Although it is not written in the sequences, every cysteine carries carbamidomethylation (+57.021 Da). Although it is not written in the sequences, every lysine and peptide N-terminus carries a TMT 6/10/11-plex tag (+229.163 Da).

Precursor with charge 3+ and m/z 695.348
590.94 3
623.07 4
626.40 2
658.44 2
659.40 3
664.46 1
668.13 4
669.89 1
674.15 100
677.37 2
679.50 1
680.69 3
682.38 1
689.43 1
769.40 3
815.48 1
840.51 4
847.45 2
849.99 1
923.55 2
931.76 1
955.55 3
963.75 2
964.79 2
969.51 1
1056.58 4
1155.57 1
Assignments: 769.40 [y(6)], 840.51 [y(7)], 969.51 [y(8)], 1056.58 [y(9)], 1155.57 [y(10)], 623.07 [b(9)²⁺], 847.45 [b(13)²⁺], 955.55 [b(15)²⁺]
Candidate sequences:
* RPPTM(ox)TVSEASYQSER - 0.90
Protein's organism: Homo sapiens
Neutral mass: 2083.022 Da
Stretches of unproven order: R1-T6, S11-Q13, S14-E15

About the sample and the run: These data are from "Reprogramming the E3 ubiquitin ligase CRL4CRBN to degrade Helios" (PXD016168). In terms of species, the sample is from Homo sapiens. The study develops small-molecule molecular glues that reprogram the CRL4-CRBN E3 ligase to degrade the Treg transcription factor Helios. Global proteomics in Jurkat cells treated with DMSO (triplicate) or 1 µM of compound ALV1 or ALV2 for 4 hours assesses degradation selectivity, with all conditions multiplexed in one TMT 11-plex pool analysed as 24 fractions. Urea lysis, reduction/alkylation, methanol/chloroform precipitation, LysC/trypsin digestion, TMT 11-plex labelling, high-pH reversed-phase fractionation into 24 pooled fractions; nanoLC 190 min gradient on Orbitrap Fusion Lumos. Sample conditions: run type: fraction series; strain: Jurkat; material: cells; health: T-cell acute lymphoblastic leukemia cell line; time: 4 hours; tmt channels: vehicle (DMSO) x3, ALV1 1 µM, ALV2 1 µM; fraction: 16. Proteolytic enzyme: trypsin. Mass spectrometer Orbitrap Fusion Lumos, fragmentation CID. Low-resolution MS/MS; allow 0.5 m/z on fragment masses.